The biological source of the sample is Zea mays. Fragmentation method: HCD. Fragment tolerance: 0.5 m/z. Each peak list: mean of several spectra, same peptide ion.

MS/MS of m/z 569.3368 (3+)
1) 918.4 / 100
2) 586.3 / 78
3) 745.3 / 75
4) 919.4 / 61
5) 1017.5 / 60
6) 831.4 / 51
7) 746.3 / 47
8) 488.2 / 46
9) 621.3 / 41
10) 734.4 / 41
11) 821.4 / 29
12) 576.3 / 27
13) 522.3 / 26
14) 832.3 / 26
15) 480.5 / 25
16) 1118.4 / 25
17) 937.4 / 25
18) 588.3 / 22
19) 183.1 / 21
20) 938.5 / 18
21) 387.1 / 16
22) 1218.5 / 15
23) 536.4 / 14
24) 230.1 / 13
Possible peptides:
- ILLIVHVSPSASNLSR, 90%
Modifications: none; Calculated mass: 1704.9887 Da
Assignments: 576.3 y5 | 734.4 y7 | 831.4 y8 | 918.4 y9 | 1017.5 y10 | 832.3 y8 M+1 | 919.4 y9 M+1